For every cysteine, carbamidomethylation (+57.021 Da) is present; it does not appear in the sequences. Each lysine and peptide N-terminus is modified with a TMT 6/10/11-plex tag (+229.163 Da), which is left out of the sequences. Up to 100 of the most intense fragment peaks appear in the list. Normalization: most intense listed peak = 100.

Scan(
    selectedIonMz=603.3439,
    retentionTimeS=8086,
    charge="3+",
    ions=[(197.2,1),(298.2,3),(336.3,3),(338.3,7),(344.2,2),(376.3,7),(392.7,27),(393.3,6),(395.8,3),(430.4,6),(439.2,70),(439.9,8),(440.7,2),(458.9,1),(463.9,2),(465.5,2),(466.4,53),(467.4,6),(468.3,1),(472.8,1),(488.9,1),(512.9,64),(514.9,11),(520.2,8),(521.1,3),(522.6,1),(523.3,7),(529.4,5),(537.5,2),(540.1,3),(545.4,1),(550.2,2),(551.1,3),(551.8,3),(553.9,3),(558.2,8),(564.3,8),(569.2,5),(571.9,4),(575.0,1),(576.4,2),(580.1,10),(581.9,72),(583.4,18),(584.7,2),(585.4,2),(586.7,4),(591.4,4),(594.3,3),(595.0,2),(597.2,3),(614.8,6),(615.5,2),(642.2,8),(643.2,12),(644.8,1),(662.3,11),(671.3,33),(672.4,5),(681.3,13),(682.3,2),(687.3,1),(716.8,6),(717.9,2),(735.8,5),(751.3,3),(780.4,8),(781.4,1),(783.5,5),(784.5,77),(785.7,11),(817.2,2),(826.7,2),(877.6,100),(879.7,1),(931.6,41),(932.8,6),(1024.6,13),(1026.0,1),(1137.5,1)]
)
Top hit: QEALIFPVTLEYR
Match confidence: secure
Elemental formula: C82[13C]4H135N18[15N]O23 | Matched intensity: 70% | Backbone bonds with an ion: 8 of 12 | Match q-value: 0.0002 | Protein match: Vacuolar protein sorting protein vps66 (PAPYR_4322, A0ABQ8UMA7) | Precursor neutral mass: 1807.010 Da | Order not shown by the fragments: Q1-A3, L10-E11, Y12-R13
Annotation: y2 +YR = 338.3, y4 +LE = 580.1, y5 +T = 681.3, y6 +V = 780.4, y7 +P = 877.6, y7^2+ = 439.2, y8 +F = 1024.6, y8^2+ = 512.9, y9^2+ +I = 569.2, b3 +QEA = 558.2, b5 +LI = 784.5, b5^2+ = 392.7, b6 +F = 931.6, b6^2+ = 466.4, b7^2+ +P = 514.9, b8^2+ +V = 564.3, b9^2+ +T = 614.8, b11^2+ +LE = 735.8, y12-H2O^2+ = 716.8, b10-H2O^2+ = 662.3, b4 or b10^2+ = 671.3, y5 isotope = 682.3, y6 isotope = 781.4, b5 isotope = 785.7, b6 isotope = 932.8

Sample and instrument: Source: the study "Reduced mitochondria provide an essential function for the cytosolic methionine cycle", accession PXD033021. The material is from Paratrimastix pyriformis. The proteins had been digested by trypsin. Note that the data were acquired on Orbitrap Fusion with CID fragmentation. Fragment tolerance: 0.5 m/z.